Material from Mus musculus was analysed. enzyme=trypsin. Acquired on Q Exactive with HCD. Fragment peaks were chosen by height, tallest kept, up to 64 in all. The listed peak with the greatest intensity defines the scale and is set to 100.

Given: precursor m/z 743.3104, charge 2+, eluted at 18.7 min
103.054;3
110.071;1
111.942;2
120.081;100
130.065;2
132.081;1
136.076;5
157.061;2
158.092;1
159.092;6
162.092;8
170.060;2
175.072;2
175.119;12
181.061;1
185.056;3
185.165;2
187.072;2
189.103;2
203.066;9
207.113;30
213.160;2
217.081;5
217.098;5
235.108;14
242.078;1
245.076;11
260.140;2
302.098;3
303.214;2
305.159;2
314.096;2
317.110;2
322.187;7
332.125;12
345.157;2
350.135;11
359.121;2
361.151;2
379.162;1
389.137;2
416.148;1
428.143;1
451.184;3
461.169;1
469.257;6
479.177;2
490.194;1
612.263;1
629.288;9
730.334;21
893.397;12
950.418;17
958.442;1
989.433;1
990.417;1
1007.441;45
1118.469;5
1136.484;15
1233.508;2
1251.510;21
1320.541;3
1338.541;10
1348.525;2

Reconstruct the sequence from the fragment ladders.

With a charge of 2+, the precursor at m/z 743.3104 amounts to 1484.606 Da as a neutral molecule.

The y-ion series, read from the C-terminus, with a start of 19.018 (water plus a proton):
y1 175.119: +156.101 = R
y2 322.187: +147.068 = F
y3 469.257: +147.070 = F
y4 629.288: +160.031 = C(+57.02)
y5 730.334: +101.046 = T
y6 893.397: +163.063 = Y
y7 950.418: +57.021 = G
y8 1007.441: +57.023 = G
y9 1136.484: +129.043 = E
y10 1251.510: +115.026 = D
y11 1338.541: +87.031 = S
Gap between the last y ion and the whole peptide (MH+): 147.07 = F

b ions, from the N-terminus, starting at a proton (1.007):
b2 235.108: +234.101 = possibly A + Y, or F + S, or H + P
b3 350.135: +115.027 = D
b4 479.177: +129.042 = E

FSDEGGYTC(cam)FFR, calculated mass 1484.603 Da, is the peptide that was matched.

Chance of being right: 99%
Peak annotations: y1 at 175.119; y2 at 322.187; y3 at 469.257; y4 at 629.288; y5 at 730.334; y6 at 893.397; y7 at 950.418; y8 at 1007.441; y9 at 1136.484; y10 at 1251.510; y11 at 1338.541; b2 at 235.108; b3 at 350.135; b4 at 479.177; y1-NH3 at 158.092; y2-NH3 at 305.159; y4-NH3 at 612.263; y8-H2O at 989.433; y8-NH3 at 990.417; y9-H2O at 1118.469; y10-H2O at 1233.508; y11-H2O at 1320.541; b2-H2O at 217.098; b3-H2O at 332.125; b4-H2O at 461.169; a2 at 207.113; a4 at 451.184; SD-CO internal at 175.072; SD-H2O internal at 185.056; EG internal at 187.072; SD internal at 203.066; DE-CO internal at 217.081; DE internal at 245.076; DEG internal at 302.098; DEGG internal at 359.121; GGYT internal at 379.162; imm F at 120.081; imm Y at 136.076